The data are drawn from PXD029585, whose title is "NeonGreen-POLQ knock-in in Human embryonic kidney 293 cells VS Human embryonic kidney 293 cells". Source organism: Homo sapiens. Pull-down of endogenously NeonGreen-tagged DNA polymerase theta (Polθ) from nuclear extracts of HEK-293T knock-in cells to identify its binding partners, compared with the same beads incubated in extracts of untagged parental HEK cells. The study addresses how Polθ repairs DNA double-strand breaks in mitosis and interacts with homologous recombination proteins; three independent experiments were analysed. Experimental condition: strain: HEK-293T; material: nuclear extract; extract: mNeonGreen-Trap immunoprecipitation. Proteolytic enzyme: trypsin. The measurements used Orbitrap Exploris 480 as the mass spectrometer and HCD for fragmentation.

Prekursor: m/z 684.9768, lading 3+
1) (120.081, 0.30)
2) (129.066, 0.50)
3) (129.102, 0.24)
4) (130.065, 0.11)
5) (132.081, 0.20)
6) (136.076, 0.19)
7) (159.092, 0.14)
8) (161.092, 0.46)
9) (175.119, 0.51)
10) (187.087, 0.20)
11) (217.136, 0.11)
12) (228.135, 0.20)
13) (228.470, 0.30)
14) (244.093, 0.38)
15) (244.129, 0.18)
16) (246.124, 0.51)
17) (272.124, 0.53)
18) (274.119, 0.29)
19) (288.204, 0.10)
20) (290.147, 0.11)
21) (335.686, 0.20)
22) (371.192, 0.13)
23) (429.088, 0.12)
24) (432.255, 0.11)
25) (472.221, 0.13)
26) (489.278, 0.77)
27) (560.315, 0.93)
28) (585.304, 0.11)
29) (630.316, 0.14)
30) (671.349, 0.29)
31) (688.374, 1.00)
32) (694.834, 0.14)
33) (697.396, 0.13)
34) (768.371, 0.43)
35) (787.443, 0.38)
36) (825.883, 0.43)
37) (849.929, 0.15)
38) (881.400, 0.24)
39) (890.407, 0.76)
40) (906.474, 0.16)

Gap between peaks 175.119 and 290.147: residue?
A difference of 115.028 is observed; it matches aspartate (D), residue mass 115.027.

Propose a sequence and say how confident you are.
* SWEDFEEELEARLEDR (near certain, 99%)

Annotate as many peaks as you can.
y5 = 688.374 | y14²⁺ = 890.407 | a2 = 246.124 | y1 = 175.119 | y12²⁺ = 768.371 | y13²⁺ = 825.883 | immonium F = 120.081 | y5-NH3 = 671.349 | b2 = 274.119 | y14-H2O²⁺ = 881.400 | y5-H2O²⁺ = 335.686 | y11²⁺ = 694.834 | immonium W = 159.092 | y10²⁺ = 630.316 | y2 = 290.147

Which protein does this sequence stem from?
Treslin (TICRR, Q7Z2Z1), residues 72 to 87.

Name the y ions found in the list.
y1, y2, y5, y10, y11, y12, y13 and y14.